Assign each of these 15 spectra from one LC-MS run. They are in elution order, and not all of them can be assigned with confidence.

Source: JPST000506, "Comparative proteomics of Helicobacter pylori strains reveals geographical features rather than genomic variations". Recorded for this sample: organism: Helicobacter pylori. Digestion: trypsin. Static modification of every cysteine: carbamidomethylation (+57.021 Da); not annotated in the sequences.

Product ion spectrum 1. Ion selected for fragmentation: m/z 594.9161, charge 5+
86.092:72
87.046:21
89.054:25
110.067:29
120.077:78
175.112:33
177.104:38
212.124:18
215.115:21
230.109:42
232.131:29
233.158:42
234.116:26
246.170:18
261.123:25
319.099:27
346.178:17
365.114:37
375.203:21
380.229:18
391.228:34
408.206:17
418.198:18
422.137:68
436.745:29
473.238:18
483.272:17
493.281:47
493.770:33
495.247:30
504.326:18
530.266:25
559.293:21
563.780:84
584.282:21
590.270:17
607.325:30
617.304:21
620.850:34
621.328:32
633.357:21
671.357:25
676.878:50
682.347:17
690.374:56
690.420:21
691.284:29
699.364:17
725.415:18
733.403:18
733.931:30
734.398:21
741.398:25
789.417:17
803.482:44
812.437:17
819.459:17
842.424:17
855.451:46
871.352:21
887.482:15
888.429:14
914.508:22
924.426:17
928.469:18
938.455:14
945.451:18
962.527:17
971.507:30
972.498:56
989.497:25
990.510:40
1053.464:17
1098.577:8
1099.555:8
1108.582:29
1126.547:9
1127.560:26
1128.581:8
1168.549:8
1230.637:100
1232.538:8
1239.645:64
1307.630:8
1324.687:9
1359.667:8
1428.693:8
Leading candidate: FIQRDEVTHLILFQNMINALRNER [good]
Molecular formula: C131H212N40O37S | Calculated monoisotopic mass: 2969.5658 Da | Mass error: -7.3 ppm | Taxon: Helicobacter pylori
Labelled peaks: {"120.077": "immonium F", "233.158": "a2", "418.198": "y3", "436.745": "y7++", "493.281": "y8++", "495.247": "b8++", "563.780": "b9++", "676.878": "b11++", "733.403": "b12++", "741.398": "y6-NH3", "855.451": "y7-NH3", "914.508": "y15-NH3++", "971.507": "b8-H2O", "989.497": "b8", "1098.577": "y9-H2O", "1099.555": "y9-NH3", "1126.547": "b9", "1230.637": "y10", "1239.645": "b10"}

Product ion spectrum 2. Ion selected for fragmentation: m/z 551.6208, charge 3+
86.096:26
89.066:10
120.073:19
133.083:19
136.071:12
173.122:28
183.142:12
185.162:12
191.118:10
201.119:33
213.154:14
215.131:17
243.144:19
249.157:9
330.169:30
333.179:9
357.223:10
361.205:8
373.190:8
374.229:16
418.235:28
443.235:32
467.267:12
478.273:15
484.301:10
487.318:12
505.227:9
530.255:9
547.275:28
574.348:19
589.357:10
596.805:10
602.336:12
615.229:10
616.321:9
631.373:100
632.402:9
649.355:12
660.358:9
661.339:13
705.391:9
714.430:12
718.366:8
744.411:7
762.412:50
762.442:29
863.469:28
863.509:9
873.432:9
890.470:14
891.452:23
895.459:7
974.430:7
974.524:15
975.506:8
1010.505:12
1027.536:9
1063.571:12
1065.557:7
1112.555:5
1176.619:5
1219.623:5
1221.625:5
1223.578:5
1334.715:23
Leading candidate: SLELFAETMGSLNLK [good]
Molecular formula: C73H121N17O24S | Calculated monoisotopic mass: 1651.8491 Da | Mass error: -5.2 ppm | Taxon: Helicobacter pylori
Labelled peaks: {"86.096": "immonium L/I", "201.119": "b2", "330.169": "b3", "373.190": "y7-NH3++", "487.318": "y4", "574.348": "y5", "596.805": "y11-H2O++", "631.373": "y6", "661.339": "b6", "718.366": "y13-NH3++", "744.411": "y7-H2O", "762.412": "y7", "863.469": "y8", "873.432": "b8-H2O", "891.452": "b8"}

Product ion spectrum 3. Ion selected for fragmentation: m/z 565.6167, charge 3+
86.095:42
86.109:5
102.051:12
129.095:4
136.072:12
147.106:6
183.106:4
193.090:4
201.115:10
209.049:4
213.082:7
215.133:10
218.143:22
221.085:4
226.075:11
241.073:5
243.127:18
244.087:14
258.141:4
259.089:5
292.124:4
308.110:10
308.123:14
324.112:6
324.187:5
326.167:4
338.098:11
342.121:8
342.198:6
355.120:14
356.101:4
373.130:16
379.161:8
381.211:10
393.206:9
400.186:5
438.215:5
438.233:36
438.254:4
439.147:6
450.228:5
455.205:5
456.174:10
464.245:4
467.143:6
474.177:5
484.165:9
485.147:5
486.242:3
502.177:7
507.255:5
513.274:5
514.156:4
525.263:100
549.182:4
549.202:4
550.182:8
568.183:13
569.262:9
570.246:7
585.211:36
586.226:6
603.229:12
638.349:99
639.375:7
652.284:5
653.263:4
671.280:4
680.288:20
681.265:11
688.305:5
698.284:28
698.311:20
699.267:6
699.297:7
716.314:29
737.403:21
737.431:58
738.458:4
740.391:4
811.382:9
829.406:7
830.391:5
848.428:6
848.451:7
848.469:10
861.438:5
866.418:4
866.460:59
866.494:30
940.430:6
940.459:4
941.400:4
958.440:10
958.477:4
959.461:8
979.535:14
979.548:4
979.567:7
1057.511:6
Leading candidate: ENEETIIEVLSGYAK [firm]
Molecular formula: C74H119N17O28 | Calculated monoisotopic mass: 1693.8410 Da | Mass error: -7.5 ppm | Taxon: Helicobacter pylori
Labelled peaks: {"86.095": "immonium L/I", "308.123": "int(SGY)", "355.120": "b3-H2O", "373.130": "b3", "379.161": "int(SGYA)", "381.211": "y3", "438.233": "y4", "484.165": "b4-H2O", "485.147": "b4-NH3", "502.177": "b4", "507.255": "y5-H2O", "525.263": "y5", "585.211": "b5-H2O", "603.229": "b5", "638.349": "y6", "698.311": "b6-H2O", "699.297": "b6-NH3", "716.314": "b6", "737.431": "y7", "811.382": "b7-H2O", "829.406": "b7", "848.451": "y8-H2O", "866.460": "y8", "940.430": "b8-H2O", "941.400": "b8-NH3", "958.440": "b8", "979.548": "y9", "1057.511": "b9"}

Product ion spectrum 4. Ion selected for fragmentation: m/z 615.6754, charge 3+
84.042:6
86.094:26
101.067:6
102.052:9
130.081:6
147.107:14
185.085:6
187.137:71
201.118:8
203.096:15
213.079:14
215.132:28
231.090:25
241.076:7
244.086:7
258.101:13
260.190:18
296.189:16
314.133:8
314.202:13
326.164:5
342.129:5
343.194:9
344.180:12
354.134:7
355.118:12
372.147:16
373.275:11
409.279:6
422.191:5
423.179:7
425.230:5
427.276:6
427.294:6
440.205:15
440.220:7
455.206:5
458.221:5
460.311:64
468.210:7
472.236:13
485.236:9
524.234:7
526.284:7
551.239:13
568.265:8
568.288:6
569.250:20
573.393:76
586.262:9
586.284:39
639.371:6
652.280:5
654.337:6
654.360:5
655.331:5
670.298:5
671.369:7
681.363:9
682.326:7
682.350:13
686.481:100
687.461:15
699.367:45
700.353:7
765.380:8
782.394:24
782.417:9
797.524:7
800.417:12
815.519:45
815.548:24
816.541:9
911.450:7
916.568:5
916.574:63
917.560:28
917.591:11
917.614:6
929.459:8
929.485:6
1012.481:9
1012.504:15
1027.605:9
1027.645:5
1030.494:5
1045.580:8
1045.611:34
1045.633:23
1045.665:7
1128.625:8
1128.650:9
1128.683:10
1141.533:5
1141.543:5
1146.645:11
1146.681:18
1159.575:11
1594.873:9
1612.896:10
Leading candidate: TLQENITETELLSLIK [firm]
Molecular formula: C81H141N19O29 | Calculated monoisotopic mass: 1844.0143 Da | Mass error: -5.4 ppm | Taxon: Helicobacter pylori
Labelled peaks: {"86.094": "immonium L/I", "343.194": "b3", "344.180": "int(ITE)", "372.147": "int(QEN)", "373.275": "y3", "455.206": "b4-NH3", "458.221": "int(ENIT)", "460.311": "y4", "472.236": "b4", "485.236": "int(LQEN)", "568.265": "b5-H2O", "569.250": "b5-NH3", "573.393": "y5", "586.284": "b5", "671.369": "a6", "681.363": "b6-H2O", "682.350": "b6-NH3", "686.481": "y6", "699.367": "b6", "782.394": "b7-H2O", "797.524": "y7-H2O", "800.417": "b7", "815.519": "y7", "911.450": "b8-H2O", "916.574": "y8", "929.459": "b8", "1012.504": "b9-H2O", "1027.605": "y9-H2O", "1030.494": "b9", "1045.611": "y9", "1128.650": "y10-H2O", "1141.533": "b10-H2O", "1146.645": "y10", "1612.896": "y14-H2O"}

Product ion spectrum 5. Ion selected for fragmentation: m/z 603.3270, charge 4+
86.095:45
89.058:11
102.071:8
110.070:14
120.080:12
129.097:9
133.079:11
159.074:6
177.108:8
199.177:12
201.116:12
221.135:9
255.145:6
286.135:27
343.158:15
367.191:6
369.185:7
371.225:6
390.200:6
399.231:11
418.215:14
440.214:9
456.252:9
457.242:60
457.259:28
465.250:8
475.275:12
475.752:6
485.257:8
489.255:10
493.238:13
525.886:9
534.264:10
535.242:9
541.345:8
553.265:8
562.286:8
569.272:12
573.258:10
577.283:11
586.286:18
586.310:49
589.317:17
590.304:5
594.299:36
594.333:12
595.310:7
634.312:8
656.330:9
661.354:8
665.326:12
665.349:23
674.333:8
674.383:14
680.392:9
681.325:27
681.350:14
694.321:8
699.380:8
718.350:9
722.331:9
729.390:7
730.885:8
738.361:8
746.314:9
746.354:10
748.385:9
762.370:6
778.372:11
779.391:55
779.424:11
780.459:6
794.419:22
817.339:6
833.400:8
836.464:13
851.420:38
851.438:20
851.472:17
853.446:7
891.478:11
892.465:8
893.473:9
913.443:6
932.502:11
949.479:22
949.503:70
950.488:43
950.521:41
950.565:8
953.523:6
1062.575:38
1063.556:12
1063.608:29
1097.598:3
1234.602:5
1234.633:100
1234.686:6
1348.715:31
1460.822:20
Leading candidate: NKSGFFIGVILGDIGINAHPNAR [firm]
Molecular formula: C109H172N32O30 | Calculated monoisotopic mass: 2409.2917 Da | Mass error: -5.3 ppm
Labelled peaks: {"86.095": "immonium L/I", "110.070": "immonium H", "120.080": "immonium F", "343.158": "int(GDIG)", "369.185": "b4-H2O", "390.200": "y7++", "457.259": "y4", "465.250": "int(GFFI)", "475.752": "b9++", "534.264": "b5", "577.283": "y5-NH3", "589.317": "y11++", "594.299": "y5", "665.349": "y6", "681.325": "b6", "762.370": "y7-NH3", "779.391": "y7", "794.419": "b7", "851.438": "b8", "892.465": "y8", "932.502": "b9-H2O", "949.503": "y9", "950.521": "b9", "1062.575": "y10", "1063.608": "b10", "1234.633": "y12", "1348.715": "b13", "1460.822": "y14"}

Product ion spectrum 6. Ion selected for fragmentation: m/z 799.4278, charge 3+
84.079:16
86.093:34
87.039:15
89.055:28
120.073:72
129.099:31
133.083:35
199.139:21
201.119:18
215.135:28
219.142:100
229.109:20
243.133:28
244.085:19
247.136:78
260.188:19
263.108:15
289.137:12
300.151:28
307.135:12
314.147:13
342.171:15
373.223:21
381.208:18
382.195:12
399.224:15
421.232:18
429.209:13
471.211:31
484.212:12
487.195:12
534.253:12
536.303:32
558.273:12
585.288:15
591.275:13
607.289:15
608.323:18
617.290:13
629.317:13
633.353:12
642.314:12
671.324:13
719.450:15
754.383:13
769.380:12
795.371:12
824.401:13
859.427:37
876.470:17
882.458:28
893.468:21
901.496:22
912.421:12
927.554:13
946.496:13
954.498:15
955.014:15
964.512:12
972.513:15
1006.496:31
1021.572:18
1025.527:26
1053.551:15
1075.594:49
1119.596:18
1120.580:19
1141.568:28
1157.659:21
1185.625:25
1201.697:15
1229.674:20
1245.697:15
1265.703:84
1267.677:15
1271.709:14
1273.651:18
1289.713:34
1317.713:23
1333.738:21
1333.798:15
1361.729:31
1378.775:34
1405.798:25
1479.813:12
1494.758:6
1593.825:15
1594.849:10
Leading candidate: FVLENNLSTLPFKDELEFLK [good]
Molecular formula: C113H174N24O33 | Calculated monoisotopic mass: 2395.2675 Da | Mass error: -2.5 ppm
Labelled peaks: {"381.208": "y6-NH3++", "536.303": "y4", "633.353": "y10++", "893.468": "y7", "954.498": "y16++", "1021.572": "y8", "1075.594": "y18++", "1265.703": "y10", "1361.729": "y11-NH3", "1378.775": "y11", "1479.813": "y12"}

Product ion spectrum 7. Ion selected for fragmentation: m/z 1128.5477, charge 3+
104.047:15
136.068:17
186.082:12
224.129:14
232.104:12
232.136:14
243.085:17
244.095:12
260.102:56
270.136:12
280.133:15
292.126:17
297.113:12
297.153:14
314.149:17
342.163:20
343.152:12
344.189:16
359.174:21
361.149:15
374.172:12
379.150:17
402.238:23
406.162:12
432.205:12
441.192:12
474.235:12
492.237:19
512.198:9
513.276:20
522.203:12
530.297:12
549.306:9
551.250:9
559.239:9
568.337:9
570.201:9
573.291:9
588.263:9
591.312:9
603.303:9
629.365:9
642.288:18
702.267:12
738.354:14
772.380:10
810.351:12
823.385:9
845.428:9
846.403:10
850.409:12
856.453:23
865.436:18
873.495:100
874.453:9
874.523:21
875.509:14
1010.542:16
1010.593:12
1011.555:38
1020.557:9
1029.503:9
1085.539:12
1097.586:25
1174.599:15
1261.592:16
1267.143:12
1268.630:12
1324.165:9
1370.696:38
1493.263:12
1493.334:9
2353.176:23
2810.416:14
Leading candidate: MQVSQYLYENAQSIWGDCISHPFVQGIGR [fair] or MQVSQYLYQNAQSIWGDCISHPFVQGIGR via the M+1 peak [speculative]
Labelled peaks (first sequence): {"260.102": "b2", "359.174": "b3", "513.276": "y5-NH3", "530.297": "y5", "549.306": "y10++", "629.365": "y6", "850.409": "b7", "856.453": "y8-NH3", "873.495": "y8", "1010.542": "y9", "1097.586": "y10", "1324.165": "y23++", "1370.696": "y12"}

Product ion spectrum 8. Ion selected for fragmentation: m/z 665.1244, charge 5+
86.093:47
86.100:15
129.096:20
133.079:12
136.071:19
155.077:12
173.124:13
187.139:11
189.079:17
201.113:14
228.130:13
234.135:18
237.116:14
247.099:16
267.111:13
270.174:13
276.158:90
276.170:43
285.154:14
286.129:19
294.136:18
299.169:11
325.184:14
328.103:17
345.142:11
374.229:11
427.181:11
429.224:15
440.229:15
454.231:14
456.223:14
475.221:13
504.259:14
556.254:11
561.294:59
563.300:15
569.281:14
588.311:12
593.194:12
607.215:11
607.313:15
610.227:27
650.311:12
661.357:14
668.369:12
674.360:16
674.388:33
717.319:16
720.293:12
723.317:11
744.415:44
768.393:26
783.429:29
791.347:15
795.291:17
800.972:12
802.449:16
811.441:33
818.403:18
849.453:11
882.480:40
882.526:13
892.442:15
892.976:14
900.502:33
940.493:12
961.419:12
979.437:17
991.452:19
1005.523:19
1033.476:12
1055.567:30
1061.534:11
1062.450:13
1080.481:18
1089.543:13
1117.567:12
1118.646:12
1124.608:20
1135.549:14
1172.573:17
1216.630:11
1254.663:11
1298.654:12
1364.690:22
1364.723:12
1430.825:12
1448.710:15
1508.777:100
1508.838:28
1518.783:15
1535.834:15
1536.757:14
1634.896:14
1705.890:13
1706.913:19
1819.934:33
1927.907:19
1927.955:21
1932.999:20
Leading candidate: STCNFLESLGVEVTYLPINEHGSITADQVK [good]
Molecular formula: C145H229N37O50S | Calculated monoisotopic mass: 3320.6235 Da | Mass error: -11.4 ppm | Taxon: Helicobacter pylori
Labelled peaks: {"86.100": "immonium L/I", "593.194": "b5-NH3", "610.227": "b5", "661.357": "y6", "723.317": "b6", "802.449": "y15-H2O++", "811.441": "y15++", "892.976": "y16++", "900.502": "y9-H2O", "1055.567": "y10", "1298.654": "y12", "1508.777": "y14"}

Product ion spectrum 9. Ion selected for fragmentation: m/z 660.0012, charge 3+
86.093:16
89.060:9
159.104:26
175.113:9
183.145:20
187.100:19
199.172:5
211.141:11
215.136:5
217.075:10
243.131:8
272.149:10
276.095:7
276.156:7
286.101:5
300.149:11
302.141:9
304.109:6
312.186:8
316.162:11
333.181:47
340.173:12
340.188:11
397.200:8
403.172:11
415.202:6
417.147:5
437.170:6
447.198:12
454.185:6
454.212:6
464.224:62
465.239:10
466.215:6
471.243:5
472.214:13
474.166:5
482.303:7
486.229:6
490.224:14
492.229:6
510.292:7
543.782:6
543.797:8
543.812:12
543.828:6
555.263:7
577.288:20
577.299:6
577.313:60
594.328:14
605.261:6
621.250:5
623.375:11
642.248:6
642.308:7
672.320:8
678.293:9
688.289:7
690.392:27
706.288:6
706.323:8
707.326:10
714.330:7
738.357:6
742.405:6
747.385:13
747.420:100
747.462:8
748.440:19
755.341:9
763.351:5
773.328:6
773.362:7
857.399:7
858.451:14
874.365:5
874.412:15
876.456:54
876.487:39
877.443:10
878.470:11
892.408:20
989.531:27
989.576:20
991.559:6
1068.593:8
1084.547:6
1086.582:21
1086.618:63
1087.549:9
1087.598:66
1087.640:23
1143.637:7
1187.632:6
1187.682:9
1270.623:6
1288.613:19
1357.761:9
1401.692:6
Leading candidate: SVDTSMGLTPLEGLIMGTR [firm]
Molecular formula: C83H144N22O29S2 | Calculated monoisotopic mass: 1976.9911 Da | Mass error: -4.7 ppm | Taxon: Helicobacter pylori
Labelled peaks: {"316.162": "y3-NH3", "333.181": "y3", "403.172": "b4", "447.198": "y4-NH3", "464.224": "y4", "510.292": "int(PLEGL)", "543.797": "y10++", "577.313": "y5", "594.328": "y11++", "621.250": "b6", "623.375": "int(PLEGLI)", "690.392": "y6", "747.420": "y7", "773.362": "b8-H2O", "858.451": "y8-H2O", "874.412": "b9-H2O", "876.456": "y8", "892.408": "b9", "989.531": "y9", "1068.593": "y10-H2O", "1084.547": "b11-H2O", "1086.582": "y10", "1187.632": "y11", "1270.623": "b13-H2O", "1288.613": "b13", "1357.761": "y13", "1401.692": "b14"}

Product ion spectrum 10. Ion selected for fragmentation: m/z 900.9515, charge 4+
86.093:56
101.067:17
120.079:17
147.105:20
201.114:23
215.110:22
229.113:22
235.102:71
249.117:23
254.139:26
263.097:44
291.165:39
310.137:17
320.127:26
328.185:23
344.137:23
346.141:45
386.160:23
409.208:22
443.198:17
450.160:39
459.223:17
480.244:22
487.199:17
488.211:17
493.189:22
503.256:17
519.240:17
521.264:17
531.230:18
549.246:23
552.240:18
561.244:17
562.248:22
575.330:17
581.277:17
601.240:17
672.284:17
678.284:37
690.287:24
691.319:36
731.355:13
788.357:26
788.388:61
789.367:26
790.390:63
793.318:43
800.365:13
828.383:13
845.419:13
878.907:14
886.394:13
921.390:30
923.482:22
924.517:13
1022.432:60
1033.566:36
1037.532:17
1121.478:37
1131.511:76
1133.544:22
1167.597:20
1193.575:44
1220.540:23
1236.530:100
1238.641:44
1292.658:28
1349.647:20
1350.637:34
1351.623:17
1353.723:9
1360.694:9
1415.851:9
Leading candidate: WLQAFGLKM[Oxidation]GLCFQVLDDIIDVTQDEEESGK [good]
Molecular formula: C159H246N38O53S2 | Calculated monoisotopic mass: 3599.7164 Da | Mass error: +16.8 ppm
Labelled peaks: {"120.079": "immonium F", "291.165": "y3", "328.185": "int(VLD)", "549.246": "y5", "552.240": "y10-H2O++", "561.244": "y10++", "678.284": "y6", "789.367": "y14++", "793.318": "y7", "921.390": "y8", "1022.432": "y9", "1121.478": "y10", "1236.530": "y11"}
Apparently also in the isolation window: DFTFVCPTEIIAFDK (2+), giving y3 409.208, y4 480.244, y10 1193.575, y11 1292.658

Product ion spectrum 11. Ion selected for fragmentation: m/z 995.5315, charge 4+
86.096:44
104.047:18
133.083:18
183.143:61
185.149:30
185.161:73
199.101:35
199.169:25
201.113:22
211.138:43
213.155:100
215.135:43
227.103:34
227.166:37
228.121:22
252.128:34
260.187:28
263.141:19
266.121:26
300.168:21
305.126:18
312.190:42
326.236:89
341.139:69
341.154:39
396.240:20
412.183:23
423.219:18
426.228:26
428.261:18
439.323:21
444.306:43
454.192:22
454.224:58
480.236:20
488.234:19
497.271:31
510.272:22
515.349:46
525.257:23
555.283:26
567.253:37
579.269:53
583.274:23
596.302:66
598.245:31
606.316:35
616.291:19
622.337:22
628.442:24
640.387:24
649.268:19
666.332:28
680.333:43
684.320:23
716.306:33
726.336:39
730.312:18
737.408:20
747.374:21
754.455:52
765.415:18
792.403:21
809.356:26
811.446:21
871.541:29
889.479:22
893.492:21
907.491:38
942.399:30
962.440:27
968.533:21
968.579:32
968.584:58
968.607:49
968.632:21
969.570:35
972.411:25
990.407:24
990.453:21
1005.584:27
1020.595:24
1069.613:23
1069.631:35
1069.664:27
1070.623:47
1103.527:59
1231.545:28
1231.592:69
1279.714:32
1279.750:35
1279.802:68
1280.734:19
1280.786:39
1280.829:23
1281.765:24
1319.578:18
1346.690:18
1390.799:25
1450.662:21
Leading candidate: VILINSNPATVMTDPEFSHQTYIQPITPENIAAIIK [tentative]
Labelled peaks: {"86.096": "immonium L/I", "439.323": "b4", "515.349": "y5", "628.442": "y6", "640.387": "y12++", "737.408": "b7-NH3", "754.455": "b7", "871.541": "y8", "968.579": "y9", "1005.584": "b10-H2O", "1069.631": "y10", "1279.750": "y12", "1390.799": "y13-NH3"}

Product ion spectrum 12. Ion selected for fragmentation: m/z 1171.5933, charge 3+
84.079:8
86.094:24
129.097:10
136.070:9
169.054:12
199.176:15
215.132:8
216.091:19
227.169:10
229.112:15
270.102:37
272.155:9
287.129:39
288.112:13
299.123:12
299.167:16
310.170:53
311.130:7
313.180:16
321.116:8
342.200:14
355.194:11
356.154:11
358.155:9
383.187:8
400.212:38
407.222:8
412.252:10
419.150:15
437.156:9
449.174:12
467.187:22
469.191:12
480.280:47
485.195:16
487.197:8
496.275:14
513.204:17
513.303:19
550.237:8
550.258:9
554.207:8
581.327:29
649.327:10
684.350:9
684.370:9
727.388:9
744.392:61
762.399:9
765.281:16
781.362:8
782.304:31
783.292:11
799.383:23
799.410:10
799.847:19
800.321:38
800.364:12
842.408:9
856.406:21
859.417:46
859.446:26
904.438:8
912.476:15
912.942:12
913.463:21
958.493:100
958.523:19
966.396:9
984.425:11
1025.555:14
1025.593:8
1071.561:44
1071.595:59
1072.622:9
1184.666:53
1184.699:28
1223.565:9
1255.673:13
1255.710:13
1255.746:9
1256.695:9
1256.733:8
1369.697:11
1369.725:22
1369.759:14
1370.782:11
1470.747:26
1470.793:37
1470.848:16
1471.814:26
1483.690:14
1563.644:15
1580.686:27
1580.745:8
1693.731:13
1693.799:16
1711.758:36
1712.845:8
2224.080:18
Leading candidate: YDAILEKQGSHIDISQMGIDNLIVDEAHLFK [speculative] or YDALLEKQGSHIDISQMGIDNLIVDEAHLFK [speculative]
Labelled peaks (first sequence): {"86.094": "immonium L/I", "342.200": "int(IDI)", "727.388": "y6-NH3", "744.392": "y6", "842.408": "y7-NH3", "859.417": "y7", "913.463": "y16-NH3++", "958.493": "y8", "1071.595": "y9", "1184.666": "y10", "1470.747": "b13"}

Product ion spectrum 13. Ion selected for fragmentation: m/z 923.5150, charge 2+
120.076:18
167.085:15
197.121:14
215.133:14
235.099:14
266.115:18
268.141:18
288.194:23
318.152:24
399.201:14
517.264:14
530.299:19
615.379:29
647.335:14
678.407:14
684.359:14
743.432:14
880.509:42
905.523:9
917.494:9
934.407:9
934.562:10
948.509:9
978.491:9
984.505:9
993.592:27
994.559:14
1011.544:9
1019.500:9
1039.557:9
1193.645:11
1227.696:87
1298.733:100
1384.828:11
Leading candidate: VFSTIASFLHQVVELR [good]
Molecular formula: C86H136N22O23 | Calculated monoisotopic mass: 1845.0149 Da | Mass error: +0.3 ppm
Labelled peaks: {"530.299": "b5-H2O", "880.509": "y7", "993.592": "y8", "1227.696": "y10", "1298.733": "y11"}

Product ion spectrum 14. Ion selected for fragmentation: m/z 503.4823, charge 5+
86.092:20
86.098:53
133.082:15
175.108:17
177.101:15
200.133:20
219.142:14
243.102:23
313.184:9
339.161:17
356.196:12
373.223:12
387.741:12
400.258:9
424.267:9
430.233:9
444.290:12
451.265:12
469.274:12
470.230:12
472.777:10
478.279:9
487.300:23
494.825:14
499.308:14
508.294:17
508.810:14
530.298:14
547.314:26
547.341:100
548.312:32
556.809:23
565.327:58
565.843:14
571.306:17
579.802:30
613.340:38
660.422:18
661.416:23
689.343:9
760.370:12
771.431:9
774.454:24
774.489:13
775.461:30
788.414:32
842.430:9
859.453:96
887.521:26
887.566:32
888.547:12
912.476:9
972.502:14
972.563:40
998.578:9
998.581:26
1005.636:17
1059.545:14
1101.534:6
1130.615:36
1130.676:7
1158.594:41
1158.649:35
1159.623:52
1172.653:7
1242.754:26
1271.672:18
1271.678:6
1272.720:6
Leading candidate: VFYHLQAIEGLLNQLNIPFKR [good]
Molecular formula: C119H185N31O29 | Calculated monoisotopic mass: 2512.3954 Da | Mass error: -8.1 ppm
Labelled peaks: {"86.098": "immonium L/I", "356.196": "int(LNQ)", "373.223": "int(PFK)", "387.741": "y6++", "430.233": "b7++", "530.298": "y4-NH3", "547.341": "y4", "556.809": "y9-NH3++", "565.327": "y9++", "579.802": "b10++", "660.422": "y5", "771.431": "y13++", "774.454": "y6", "788.414": "b6", "842.430": "b7-NH3", "859.453": "b7", "998.578": "y8-NH3", "1158.594": "b10", "1242.754": "y10", "1271.678": "b11"}

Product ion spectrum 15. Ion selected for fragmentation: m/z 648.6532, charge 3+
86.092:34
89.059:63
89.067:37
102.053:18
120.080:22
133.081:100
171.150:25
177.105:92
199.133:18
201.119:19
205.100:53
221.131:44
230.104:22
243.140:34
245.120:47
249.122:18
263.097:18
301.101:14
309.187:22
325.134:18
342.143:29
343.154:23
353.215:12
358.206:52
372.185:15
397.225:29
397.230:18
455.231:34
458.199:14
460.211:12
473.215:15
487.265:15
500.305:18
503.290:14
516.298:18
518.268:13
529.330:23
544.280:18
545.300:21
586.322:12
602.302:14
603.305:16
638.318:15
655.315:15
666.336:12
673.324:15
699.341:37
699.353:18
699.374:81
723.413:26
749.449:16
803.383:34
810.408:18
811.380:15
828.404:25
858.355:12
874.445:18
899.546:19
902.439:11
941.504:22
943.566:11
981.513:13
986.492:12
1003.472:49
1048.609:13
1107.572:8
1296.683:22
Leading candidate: VVFDLNDAEIEPFLWH [good]
Molecular formula: C93H130N20O26 | Calculated monoisotopic mass: 1942.9465 Da | Mass error: -4.5 ppm
Labelled peaks: {"102.053": "immonium E", "120.080": "immonium F", "171.150": "a2", "455.231": "y3", "602.302": "y4", "699.353": "y5", "803.383": "b7", "810.408": "y6-H2O", "828.404": "y6", "874.445": "b8", "941.504": "y7", "1003.472": "b9"}